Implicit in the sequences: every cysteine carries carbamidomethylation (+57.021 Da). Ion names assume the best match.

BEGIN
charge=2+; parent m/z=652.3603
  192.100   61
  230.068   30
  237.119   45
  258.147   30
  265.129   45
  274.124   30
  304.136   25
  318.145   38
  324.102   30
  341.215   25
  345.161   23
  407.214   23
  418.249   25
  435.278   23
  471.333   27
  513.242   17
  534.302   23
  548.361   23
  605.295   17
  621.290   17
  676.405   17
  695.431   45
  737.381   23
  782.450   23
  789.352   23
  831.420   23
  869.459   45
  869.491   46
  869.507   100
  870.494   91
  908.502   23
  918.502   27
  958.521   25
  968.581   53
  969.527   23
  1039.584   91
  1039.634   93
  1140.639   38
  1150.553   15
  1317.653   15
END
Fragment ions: a2 = 237.12, AVS internal = 258.15, b3-H2O = 318.15, y3-NH3 = 418.25, y3 = 435.28, y4 = 548.36, y5 = 695.43, y6 = 782.45, y7 = 869.49, y9 = 1039.58, y10 = 1140.64
Candidates, best first:
- YTAVSSFIFLR | firm
Modified residues: none
Formula: C63H94N14O16
Calculated monoisotopic mass: 1302.6972 Da
Error: +6.8 ppm
Measured neutral mass: 1302.706 Da
Order taken from the database: A3-V4, F9-R11

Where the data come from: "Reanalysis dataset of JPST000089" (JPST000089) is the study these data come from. This one is from Homo sapiens. Fibroblast protein digest analysed without prefractionation on a 2 m monolithic silica C18 capillary column, TripleTOF 5600; searched with ProteinPilot, X!Tandem and Comet against UniProt/Swiss-Prot human, 1% FDR by target-decoy. Conditions of this sample: strain: TIG-120; material: dermal fibroblast cells. Proteolytic enzyme: trypsin. Mass spectrometer used: TripleTOF 5600.